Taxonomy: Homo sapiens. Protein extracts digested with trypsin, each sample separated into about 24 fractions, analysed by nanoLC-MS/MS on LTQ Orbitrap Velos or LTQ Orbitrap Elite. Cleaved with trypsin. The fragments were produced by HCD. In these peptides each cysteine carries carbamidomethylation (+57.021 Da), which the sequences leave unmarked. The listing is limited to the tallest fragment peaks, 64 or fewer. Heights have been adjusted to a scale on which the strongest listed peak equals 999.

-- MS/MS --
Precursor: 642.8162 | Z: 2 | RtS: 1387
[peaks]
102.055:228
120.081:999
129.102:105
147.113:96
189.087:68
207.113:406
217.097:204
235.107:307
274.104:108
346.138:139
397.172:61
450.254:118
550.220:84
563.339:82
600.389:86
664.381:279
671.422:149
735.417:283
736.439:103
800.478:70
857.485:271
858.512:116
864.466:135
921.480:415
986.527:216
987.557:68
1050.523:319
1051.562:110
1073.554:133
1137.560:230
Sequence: FSEGEATLRM[+15.9949]K [near certain, 99%]
Modified residues: oxidation on M10
Error: -0.1 ppm
Explained intensity: 89%
Cleavages seen: 9 of 10
Protein match: Glutamine--tRNA ligase (QARS1, P47897)
Location: 395-405
Measured neutral mass: 1283.618 Da
Fragment assignments:
y1: 147.113
y3: 450.254
y4: 563.339
y5: 664.381
y6: 735.417
y7: 864.466
y8: 921.480
y9: 1050.523
y10: 1137.560
b2: 235.107
b5: 550.220
y1-H2O: 129.102
y6-CH4SO: 671.422
y8-CH4SO: 857.485
y9-CH4SO: 986.527
y10-CH4SO: 1073.554
b2-H2O: 217.097
b3-H2O: 346.138
a2: 207.113
int(SEG): 274.104
imm E: 102.055
imm F: 120.081